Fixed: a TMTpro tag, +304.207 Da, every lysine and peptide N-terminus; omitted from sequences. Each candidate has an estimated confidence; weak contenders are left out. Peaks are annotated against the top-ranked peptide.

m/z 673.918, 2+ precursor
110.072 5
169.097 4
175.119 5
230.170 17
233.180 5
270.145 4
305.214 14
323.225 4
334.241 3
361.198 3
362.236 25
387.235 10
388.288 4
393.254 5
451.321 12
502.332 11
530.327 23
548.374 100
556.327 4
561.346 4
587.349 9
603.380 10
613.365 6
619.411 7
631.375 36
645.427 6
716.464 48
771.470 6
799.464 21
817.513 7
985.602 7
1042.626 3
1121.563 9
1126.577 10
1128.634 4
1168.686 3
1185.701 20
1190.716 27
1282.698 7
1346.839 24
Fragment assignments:
451.321,y1 +K
548.374,y2 +P
619.411,y3 +A
716.464,y4 +P
817.513,y5 +T
985.602,y7 +PA
362.236,b1 +G
530.327,b3 +PA
631.375,b4 +T
799.464,b6 +PA
613.365,b4-18
334.241,a1
502.332,a3
603.380,a4
771.470,a6
1346.839,p
169.097,internal PA
270.145,internal PAT
305.214,intact tag
Shortlist:
- GPATPAPK | 0.99
Theoretical neutral mass: 1345.8215 Da; Matched intensity: 69%; Bonds covered: 6 of 7; Source protein: Nascent polypeptide-associated complex subunit alpha, muscle-specific form (NACA, E9PAV3); Measured neutral mass: 1345.821 Da

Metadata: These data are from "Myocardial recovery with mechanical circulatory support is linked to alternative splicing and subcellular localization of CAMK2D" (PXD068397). Species of origin: Homo sapiens. Enzyme used for proteolysis: trypsin. The instrument was Q Exactive HF-X. Note that fragments of known charge are reported as if singly charged.